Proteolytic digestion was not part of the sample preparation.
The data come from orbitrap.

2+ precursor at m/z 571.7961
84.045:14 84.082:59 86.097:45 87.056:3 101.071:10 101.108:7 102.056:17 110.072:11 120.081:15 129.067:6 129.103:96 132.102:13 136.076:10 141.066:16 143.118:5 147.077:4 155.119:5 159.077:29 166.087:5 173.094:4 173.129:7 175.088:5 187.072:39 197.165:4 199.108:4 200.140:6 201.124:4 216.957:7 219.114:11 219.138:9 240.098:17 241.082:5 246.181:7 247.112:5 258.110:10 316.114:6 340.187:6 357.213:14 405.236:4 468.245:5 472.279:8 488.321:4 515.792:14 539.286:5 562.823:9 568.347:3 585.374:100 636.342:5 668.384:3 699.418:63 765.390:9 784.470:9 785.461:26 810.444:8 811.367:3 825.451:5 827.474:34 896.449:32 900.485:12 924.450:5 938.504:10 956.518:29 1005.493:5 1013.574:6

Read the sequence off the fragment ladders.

For precursor m/z 571.7961 and charge 2+: neutral mass 1141.578 Da.

y-ion ladder, read starting at the C-terminus, from H2O plus a proton (19.018):
y1 132.102: +113.084 = L/I
y2 219.138: +87.036 = S
y4 488.321: +269.183 = a gap that may be L/I + R (this step gives no order)
y5 585.374: +97.053 = P
y6 699.418: +114.044 = N
y7 827.474: +128.056 = Q
y8 956.518: +129.044 = E
MH+ - last y ion: 186.07 = a gap that may be W, or A + D, or E + G (this step gives no order)

b series, read from the N-terminus, beginning at a proton (1.007):
b? 187.072: +186.065 = a gap that may be W, or A + D, or E + G (this step gives no order)
b? 316.114: +129.042 = E
b? 811.367: +495.253 = a stretch of undetermined residues
b? 924.450: +113.083 = L/I
From: last b ion; to: whole peptide (MH+ - H2O); difference: 200.12 = a gap that may be L/I + S, or T + V (this step gives no order)

b 811.367 plus y 488.321 differs from the neutral mass plus two protons by 156.10 = R

Together the steps give {186.065}EQNPRLSL, with each open stretch written as its mass. Leu and Ile weigh the same, so both are written L.

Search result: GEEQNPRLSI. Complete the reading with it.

Gap 186.065 -> GE (186.064)
The whole peptide comes to 1141.573 Da, against 1141.578 measured.

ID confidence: firm, 99%
Annotated peaks: imm E-H2O at 84.045, imm L/I at 86.097, imm N at 87.056, imm Q at 101.071, imm E at 102.056, y1 at 132.102, a2 at 159.077, b2 at 187.072, y2-H2O at 201.124, y2 at 219.138, internal EQ-H2O at 240.098, internal EQ at 258.110, b3 at 316.114, y7-H2O++ at 405.236, y4 at 488.321, y5-NH3 at 568.347, y5 at 585.374, y6 at 699.418, y7-NH3 at 810.444, b7 at 811.367, y7 at 827.474, b8 at 924.450, y8-H2O at 938.504, y8 at 956.518